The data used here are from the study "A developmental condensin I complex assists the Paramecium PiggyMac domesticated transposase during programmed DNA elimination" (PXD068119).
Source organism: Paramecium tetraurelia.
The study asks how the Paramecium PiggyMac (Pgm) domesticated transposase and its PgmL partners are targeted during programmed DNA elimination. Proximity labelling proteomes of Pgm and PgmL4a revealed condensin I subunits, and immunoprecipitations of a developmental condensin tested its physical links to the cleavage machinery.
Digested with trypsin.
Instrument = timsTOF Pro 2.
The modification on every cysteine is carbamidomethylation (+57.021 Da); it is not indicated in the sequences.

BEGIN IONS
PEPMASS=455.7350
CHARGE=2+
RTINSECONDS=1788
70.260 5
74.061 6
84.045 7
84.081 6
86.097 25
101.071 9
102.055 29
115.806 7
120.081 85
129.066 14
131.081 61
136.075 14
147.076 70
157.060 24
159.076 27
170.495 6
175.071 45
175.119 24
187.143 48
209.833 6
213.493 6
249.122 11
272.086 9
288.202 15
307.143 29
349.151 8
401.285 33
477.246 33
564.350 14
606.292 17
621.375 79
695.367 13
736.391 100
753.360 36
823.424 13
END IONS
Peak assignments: [(175.119, "y1 +R"), (288.202, "y2 +L"), (401.285, "y3 +I"), (564.350, "y4 +Y"), (621.375, "y5 +G"), (736.391, "y6 +D"), (823.424, "y7 +S"), (175.071, "b2 +SS"), (157.060, "b2-18"), (272.086, "b3-18"), (147.076, "a2"), (86.097, "immonium L/I"), (136.075, "immonium Y")]
Possible sequences:
1. SSDGYILR: secure
Modifications: none | Elemental formula: C39H63N11O14 | Calculated monoisotopic mass: 909.4556 Da | Precursor error: -0.2 ppm | Bond coverage: 7 of 7 | Neutral mass: 909.455 Da